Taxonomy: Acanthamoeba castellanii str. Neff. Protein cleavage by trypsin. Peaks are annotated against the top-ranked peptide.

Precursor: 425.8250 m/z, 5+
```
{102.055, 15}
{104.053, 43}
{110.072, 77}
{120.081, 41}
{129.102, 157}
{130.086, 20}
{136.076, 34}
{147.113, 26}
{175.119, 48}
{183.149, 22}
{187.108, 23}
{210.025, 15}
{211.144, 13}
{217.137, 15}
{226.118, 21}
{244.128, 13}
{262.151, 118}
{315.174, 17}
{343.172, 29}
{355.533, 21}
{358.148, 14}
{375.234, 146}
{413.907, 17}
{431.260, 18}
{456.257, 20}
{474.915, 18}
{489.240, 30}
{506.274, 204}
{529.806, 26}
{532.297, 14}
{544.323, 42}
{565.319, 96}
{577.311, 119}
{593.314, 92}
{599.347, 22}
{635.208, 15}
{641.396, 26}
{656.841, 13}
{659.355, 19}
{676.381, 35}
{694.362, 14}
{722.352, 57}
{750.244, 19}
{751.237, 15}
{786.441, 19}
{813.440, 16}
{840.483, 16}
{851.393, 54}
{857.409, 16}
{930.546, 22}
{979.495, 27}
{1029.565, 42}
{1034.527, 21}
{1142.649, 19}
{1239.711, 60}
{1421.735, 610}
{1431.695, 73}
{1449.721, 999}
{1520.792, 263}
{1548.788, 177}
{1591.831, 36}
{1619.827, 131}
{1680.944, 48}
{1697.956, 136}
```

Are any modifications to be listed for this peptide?
No, there is none to report.

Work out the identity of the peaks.
y1 (175.119) | y2 (262.151) | y3 (375.234) | y4 (506.274) | y5 (577.311) | y6 (676.381) | y7 (813.440) | b3 (343.172) | b4 (456.257) | b5 (593.314) | b6 (722.352) | b7 (851.393) | b8 (979.495) | b11²⁺ (656.841) | b12 (1449.721) | b13 (1548.788) | b14 (1619.827) | y6-NH3 (659.355) | a3 (315.174) | a5 (565.319) | a6 (694.362) | a12 (1421.735) | a13 (1520.792) | a14 (1591.831) | int(YGH) (358.148) | Imm-E (102.055) | Imm-M (104.053) | Imm-H (110.072) | Imm-Y (136.076)

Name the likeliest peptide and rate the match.
GRELHEEKLYGHVAMISR
Reliability: 99%

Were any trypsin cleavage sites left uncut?
No cut occurred after R2 and K8, so the count is 2.